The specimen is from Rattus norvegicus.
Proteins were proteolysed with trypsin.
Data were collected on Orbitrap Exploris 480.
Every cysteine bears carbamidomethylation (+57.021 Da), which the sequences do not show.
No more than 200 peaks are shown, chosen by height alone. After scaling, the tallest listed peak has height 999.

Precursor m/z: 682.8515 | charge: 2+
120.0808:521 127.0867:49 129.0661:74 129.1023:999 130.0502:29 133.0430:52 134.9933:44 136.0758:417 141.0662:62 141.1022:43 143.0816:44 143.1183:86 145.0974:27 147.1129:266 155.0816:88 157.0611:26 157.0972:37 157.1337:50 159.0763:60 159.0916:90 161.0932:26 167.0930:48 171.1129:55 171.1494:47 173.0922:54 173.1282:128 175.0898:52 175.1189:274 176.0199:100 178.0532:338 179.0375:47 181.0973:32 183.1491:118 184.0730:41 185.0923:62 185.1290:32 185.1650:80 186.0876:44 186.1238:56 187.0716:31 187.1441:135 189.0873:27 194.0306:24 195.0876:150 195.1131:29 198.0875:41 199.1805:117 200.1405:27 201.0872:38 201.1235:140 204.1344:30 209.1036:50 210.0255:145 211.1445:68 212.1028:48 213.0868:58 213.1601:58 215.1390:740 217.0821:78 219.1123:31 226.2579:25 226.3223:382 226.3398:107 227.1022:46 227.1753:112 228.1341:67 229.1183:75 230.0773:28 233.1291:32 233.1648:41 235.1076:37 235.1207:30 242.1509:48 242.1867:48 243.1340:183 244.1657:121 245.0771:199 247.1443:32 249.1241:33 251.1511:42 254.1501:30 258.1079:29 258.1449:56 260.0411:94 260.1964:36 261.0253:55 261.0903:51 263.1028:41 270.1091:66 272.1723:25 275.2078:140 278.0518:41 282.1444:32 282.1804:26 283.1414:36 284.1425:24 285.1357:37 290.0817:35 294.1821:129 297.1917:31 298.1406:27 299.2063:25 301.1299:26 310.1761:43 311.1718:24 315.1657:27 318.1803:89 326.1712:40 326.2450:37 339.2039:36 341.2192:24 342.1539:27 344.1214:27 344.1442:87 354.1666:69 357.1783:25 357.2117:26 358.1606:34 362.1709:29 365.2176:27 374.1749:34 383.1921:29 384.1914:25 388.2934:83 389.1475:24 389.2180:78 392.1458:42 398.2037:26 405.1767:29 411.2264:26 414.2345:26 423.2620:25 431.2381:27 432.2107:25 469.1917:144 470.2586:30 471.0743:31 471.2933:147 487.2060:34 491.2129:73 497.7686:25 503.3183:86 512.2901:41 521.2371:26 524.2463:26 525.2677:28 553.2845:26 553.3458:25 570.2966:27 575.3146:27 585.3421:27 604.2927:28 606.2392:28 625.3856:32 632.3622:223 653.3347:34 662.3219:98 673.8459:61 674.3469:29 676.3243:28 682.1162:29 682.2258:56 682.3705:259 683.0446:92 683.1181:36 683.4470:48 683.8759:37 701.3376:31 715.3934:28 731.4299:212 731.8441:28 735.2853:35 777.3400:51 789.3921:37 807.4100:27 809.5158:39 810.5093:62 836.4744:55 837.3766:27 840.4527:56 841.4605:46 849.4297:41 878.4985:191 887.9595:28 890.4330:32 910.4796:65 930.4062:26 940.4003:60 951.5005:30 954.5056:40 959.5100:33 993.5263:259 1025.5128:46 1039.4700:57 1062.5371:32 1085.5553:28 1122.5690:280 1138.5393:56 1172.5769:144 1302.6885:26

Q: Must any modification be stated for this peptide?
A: No, nothing to report.

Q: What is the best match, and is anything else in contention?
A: ELEDFVEDLKK
Confidence in the match: 99%

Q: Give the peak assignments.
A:
mz,ion
129.10,y1-18
215.14,a2
120.08,F immonium
1122.57,y9
147.11,y1
993.53,y8
632.36,y5
731.43,y6
878.50,y7
243.13,b2
469.19,b4-18
275.21,y2
344.14,internal VED
503.32,y4
388.29,y3
491.21,internal EDFV
354.17,b3-18
673.85,precursor-18^2
392.15,internal EDF
487.21,b4
358.16,internal LED
362.17,internal DFV
674.35,precursor-18^2 M+1
431.24,y7-17^2
357.21,y6-18^2

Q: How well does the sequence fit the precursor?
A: The deviation from the calculated m/z of 682.8508 is +1.0 ppm.

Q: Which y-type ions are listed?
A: y1, y2, y3, y4, y5, y6, y7, y8 and y9.

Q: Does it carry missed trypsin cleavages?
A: 1, after K10.